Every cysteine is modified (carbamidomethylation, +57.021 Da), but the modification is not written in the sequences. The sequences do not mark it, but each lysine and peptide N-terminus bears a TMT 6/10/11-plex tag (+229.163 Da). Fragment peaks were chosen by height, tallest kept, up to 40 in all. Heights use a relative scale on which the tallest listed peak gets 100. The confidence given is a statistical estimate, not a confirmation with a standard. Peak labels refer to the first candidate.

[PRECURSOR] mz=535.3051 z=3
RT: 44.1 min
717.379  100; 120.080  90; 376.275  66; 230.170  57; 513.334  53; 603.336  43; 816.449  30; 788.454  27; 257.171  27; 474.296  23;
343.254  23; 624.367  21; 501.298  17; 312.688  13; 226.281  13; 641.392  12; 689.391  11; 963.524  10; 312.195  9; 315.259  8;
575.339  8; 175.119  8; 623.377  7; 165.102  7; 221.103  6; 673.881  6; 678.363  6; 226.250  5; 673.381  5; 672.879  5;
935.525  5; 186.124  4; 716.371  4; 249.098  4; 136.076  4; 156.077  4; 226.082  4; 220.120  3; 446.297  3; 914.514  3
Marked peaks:
- 120.080: imm F
- 230.170: tag ion
- 257.171: y2^2
- 312.688: y3-NH3^2
- 315.259: a1
- 343.254: b1
- 376.275: y1
- 446.297: a2
- 474.296: b2
- 513.334: y2
- 575.339: a3
- 603.336: b3
- 624.367: y3-NH3
- 641.392: y3
- 717.379: b4
- 788.454: y4
- 816.449: b5
- 935.525: a6
- 963.524: b6
Interpretation: IMENVFQHK [99%]
Molecular formula: C67[13C]8H120N16[15N]2O18S | Precursor error: -1.4 ppm | Share of listed intensity explained: 82% | Bonds covered: 8 of 8 | From protein: Terminal uridylyltransferase 7 (TUT7, Q5VYS8) | Position in protein: 322-330 | Order taken from the database: none

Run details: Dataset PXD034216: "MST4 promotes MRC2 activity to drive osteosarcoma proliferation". The sample was prepared from Homo sapiens. The enzyme used for digestion was trypsin. Fragmentation by HCD; spectra measured on Orbitrap Fusion.